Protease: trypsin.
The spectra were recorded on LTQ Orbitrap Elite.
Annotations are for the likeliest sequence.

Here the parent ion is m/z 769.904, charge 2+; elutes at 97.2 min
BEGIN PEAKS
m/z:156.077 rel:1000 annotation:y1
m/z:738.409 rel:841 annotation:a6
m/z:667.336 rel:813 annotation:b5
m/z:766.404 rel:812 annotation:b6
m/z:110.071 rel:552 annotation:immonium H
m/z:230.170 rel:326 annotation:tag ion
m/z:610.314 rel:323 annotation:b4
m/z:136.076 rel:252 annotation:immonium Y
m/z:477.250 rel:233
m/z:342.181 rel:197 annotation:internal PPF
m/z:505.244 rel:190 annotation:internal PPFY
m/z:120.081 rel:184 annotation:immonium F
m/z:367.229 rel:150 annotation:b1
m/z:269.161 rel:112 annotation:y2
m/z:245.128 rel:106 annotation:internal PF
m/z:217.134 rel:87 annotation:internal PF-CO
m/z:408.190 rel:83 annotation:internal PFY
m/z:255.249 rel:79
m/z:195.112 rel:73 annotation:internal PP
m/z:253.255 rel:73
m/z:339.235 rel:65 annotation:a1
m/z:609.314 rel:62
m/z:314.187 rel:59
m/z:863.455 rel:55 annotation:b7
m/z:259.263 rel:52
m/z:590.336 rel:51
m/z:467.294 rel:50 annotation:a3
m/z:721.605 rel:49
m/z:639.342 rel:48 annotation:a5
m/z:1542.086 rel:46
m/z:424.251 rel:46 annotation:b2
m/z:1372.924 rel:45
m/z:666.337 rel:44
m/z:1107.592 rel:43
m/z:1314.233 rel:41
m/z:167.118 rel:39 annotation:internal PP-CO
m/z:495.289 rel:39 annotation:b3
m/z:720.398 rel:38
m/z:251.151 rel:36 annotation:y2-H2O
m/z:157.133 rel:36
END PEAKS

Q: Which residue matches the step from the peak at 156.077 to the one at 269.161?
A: The difference is 113.084, which corresponds to leucine or isoleucine (L/I), residue mass 113.084.

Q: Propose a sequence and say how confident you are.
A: {"[TMT6plex]-HGADGVPPFYIH": "high"}